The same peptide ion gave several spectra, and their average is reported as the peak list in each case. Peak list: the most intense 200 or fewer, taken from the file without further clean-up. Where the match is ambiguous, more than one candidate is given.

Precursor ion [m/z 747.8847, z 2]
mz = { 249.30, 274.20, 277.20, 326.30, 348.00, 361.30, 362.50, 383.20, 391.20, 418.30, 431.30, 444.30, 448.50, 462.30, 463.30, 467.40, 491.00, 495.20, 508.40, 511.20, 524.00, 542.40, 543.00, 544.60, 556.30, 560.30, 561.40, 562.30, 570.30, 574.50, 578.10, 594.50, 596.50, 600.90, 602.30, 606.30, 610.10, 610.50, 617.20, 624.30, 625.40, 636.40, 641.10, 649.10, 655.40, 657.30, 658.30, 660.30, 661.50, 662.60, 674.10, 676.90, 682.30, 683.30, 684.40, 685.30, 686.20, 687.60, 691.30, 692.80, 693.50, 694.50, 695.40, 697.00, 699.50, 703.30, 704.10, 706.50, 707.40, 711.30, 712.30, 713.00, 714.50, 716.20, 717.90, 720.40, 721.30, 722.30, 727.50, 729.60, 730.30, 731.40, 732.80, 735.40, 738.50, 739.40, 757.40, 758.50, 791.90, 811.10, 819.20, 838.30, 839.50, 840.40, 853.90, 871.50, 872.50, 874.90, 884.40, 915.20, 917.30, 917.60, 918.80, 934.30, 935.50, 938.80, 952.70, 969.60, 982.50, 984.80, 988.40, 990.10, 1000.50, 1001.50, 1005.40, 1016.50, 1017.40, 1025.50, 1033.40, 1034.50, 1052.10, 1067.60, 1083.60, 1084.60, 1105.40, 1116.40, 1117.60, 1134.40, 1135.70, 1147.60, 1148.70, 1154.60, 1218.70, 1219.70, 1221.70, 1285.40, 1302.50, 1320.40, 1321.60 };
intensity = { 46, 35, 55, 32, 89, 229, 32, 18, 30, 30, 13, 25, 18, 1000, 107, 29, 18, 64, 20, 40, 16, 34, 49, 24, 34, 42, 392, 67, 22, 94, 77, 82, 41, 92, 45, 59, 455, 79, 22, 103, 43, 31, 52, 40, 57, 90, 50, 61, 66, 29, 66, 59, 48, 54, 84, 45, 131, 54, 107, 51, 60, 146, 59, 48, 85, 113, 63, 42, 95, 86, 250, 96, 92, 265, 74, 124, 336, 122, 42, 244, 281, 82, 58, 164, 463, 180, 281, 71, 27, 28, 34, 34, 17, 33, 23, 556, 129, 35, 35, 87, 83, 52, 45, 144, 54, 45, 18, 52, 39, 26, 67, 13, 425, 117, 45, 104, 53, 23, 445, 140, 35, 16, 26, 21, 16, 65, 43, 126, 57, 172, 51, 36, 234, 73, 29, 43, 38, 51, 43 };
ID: LYAM(ox)ENPVVTSVR (prob. 99%)
Formula: C65H107N17O21S
Monoisotopic mass: 1493.7548 Da
Share of listed intensity explained: 52%
Protein: Ubiquinone biosynthesis monooxygenase COQ6, mitochondrial (coq6, Q9Y7Z9)
Location: 442-454
Protein's organism: Schizosaccharomyces pombe
Order not shown by the fragments: P7-V8, V12-R13
Ion assignments:
274.20  y2
361.30  y3
462.30  y4
561.40  y5
757.40  y7
871.50  y8
1000.50  y9
1147.60  y10
574.50  y10²⁺
1218.70  y11
610.10  y11²⁺
691.30  y12²⁺
277.20  b2
348.00  b3
495.20  b4
624.30  b5
934.30  b8
1033.40  b9
1134.40  b10
1221.70  b11
444.30  y4-H2O
982.50  y9-H2O
606.30  b5-H2O
720.40  b6-H2O
721.30  b6-NH3
917.30  b8-NH3
1016.50  b9-NH3
249.30  a2
463.30  y4 isotope
562.30  y5 isotope
625.40  b5 isotope
722.30  b6-NH3 isotope
758.50  y7 isotope
872.50  y8 isotope
1001.50  y9 isotope
1017.40  b9-NH3 isotope
1034.50  b9 isotope
1148.70  y10 isotope
1219.70  y11 isotope

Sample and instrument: Taxonomy: Schizosaccharomyces pombe. Fragmentation type: CID. MS2 resolution: low (0.5 m/z tolerance).